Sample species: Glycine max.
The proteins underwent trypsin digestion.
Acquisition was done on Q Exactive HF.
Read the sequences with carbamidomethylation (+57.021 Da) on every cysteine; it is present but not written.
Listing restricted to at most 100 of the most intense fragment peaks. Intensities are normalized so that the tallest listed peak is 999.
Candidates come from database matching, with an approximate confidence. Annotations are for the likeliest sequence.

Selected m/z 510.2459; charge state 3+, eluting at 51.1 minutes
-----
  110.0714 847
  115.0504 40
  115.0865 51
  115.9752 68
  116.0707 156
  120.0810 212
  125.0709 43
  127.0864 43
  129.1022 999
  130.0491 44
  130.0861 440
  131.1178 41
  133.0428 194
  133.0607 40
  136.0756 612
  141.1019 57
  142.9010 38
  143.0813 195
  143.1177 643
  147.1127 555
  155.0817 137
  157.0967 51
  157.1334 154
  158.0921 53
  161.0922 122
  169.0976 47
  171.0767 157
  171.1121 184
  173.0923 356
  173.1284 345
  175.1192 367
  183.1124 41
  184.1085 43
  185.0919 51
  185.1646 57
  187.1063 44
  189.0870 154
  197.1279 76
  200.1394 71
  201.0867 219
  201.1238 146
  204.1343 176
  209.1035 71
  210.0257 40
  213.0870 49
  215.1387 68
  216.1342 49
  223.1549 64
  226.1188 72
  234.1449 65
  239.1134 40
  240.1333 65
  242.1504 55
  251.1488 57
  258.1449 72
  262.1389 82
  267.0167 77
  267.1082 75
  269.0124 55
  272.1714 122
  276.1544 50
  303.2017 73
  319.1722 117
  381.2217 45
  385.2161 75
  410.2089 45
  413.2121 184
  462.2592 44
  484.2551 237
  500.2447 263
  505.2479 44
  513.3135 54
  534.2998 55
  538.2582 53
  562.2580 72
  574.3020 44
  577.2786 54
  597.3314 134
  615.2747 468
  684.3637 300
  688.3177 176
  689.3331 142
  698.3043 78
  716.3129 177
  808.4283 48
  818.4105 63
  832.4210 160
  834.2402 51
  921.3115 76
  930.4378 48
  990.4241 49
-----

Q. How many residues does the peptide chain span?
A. 13 amino acid residues.

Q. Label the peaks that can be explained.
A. Imm-H = 110.0714, b2-NH3^2+ = 127.0864, y1-H2O = 129.1022, y1-NH3 = 130.0861, y1 = 147.1127, b3-H2O^2+ = 184.1085, y2-H2O = 258.1449, y2 = 276.1544, b3 = 385.2161, y3 = 413.2121, y4 = 484.2551, b4 = 500.2447, y5 = 597.3314, b5 = 615.2747, y6 = 684.3637, b6-H2O = 698.3043, b6 = 716.3129

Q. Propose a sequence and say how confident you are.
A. RLDDDTESLAHEK (99%)

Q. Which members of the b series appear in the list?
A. b3, b4, b5 and b6.